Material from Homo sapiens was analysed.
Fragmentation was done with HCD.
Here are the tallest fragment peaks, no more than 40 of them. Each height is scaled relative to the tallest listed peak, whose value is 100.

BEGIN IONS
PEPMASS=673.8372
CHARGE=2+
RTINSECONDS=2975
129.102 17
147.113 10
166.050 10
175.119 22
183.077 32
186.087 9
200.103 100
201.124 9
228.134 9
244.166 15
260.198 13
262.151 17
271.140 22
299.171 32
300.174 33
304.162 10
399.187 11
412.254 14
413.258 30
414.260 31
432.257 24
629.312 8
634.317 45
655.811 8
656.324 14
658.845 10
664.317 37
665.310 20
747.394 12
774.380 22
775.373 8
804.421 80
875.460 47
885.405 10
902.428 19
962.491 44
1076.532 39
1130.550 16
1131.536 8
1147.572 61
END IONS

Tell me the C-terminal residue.
Residue: arginine (R).

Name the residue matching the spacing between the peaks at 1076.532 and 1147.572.
Peak-to-peak difference 71.040; matches alanine (A), residue mass 71.037.

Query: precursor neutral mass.
Subtract 1.00728 from the m/z and multiply the result by 2: 1345.660 Da.

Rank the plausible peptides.
AQANSAGISDAVSR (0.99)

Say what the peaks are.
* 200.103 = b2
* 804.421 = y8
* 1147.572 = y12
* 875.460 = y9
* 634.317 = y6
* 962.491 = y10
* 1076.532 = y11
* 183.077 = b2-NH3
* 432.257 = y4
* 175.119 = y1
* 271.140 = b3
* 262.151 = y2
* 1130.550 = y12-NH3
* 747.394 = y7
* 201.124 = int. IS
* 186.087 = int. AN
* 629.312 = y13-H2O++

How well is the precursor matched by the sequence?
The error is +0.9 ppm relative to the theoretical m/z of 673.8366.

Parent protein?
Golgin subfamily A member 4 (GOLGA4, Q13439), residues 1007 to 1020.